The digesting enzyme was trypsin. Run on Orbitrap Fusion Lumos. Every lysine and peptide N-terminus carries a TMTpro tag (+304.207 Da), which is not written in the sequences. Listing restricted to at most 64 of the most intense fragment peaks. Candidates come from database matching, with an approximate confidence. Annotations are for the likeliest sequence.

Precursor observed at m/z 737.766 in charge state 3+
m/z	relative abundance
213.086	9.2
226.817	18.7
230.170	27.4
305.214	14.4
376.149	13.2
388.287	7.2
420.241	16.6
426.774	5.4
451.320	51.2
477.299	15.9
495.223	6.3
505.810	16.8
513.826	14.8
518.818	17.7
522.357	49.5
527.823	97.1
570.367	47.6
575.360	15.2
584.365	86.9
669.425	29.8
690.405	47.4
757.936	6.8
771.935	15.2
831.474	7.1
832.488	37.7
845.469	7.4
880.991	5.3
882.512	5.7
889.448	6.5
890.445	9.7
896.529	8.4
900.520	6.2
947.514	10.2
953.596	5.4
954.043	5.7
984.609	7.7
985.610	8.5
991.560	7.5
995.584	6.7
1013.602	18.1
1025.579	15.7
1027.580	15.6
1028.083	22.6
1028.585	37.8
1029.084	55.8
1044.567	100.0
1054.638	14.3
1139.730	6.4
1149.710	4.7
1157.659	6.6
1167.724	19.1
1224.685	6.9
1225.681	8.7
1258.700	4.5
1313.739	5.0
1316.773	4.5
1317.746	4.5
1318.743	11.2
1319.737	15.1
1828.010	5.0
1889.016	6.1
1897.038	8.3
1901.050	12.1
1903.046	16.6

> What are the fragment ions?
213.09 -> int. PD; 305.21 -> intact tag; 376.15 -> int. PDY; 420.24 -> b1; 426.77 -> b2^2; 451.32 -> y1; 477.30 -> b3^2; 518.82 -> b4-H2O^2; 522.36 -> y2; 527.82 -> b4^2; 575.36 -> b5-H2O^2; 584.37 -> b5^2; 669.43 -> y3; 690.41 -> b7^2; 771.94 -> b8^2; 832.49 -> y4; 845.47 -> b9^2; 880.99 -> b10^2; 896.53 -> y10^2; 947.51 -> y5; 953.60 -> b3; 1044.57 -> y6; 1054.64 -> b4; 1139.73 -> a5; 1149.71 -> b5-H2O; 1157.66 -> y7; 1167.72 -> b5; 1258.70 -> y8

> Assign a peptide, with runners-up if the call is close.
DKTTIPDYFAK (0.99)